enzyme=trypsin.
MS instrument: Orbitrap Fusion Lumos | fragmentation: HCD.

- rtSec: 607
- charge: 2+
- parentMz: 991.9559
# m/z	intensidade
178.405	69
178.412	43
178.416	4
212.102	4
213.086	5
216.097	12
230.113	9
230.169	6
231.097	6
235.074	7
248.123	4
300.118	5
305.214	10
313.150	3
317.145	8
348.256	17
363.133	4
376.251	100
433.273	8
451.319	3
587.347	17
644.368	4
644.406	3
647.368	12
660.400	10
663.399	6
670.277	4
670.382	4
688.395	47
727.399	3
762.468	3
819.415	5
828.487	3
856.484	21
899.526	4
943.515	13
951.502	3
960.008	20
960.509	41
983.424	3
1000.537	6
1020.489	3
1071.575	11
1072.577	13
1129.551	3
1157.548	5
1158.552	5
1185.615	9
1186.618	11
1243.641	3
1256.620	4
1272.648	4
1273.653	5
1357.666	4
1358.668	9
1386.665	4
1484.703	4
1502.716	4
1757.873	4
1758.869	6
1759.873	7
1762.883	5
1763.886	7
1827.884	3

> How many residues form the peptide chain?
Peptide length = 18 residues.

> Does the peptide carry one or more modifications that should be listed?
Yes, record a TMTpro tag on the N-terminus and oxidation on M15.

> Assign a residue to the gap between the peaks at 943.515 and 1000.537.
Gap: 57.022 | Match: glycine (G) | Residue mass: 57.021

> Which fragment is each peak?
376.251 is b1; 688.395 is b4; 856.484 is b6; 587.347 is b3; 348.256 is a1; 1072.577 is b9 isotope; 943.515 is b7; 216.097 is int NT; 1186.618 is b10 isotope; 1071.575 is b9; 305.214 is cleaved tag; 660.400 is a4; 230.113 is y2-H2O; 1185.615 is b10; 317.145 is y3-H2O; 235.074 is int SM[+15.9949]; 231.097 is y2-NH3; 1000.537 is b8; 1357.666 is b12; 363.133 is int M[+15.9949]SQ; 670.382 is b4-H2O; 1484.703 is b14-NH3; 248.123 is y2; 212.102 is int PN; 828.487 is a6; 313.150 is int PNT

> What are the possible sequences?
[+304.2071]-APNTPASGANGDGSM[+15.9949]SQT
Probability: 99%

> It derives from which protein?
Protease 1 (P15636, Achromobacter lyticus), residues 287 to 304.

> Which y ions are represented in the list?
y2.

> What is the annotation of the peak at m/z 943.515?
It is b7 at m/z 943.515: the first 7 residues (APNTPAS), charge 1+.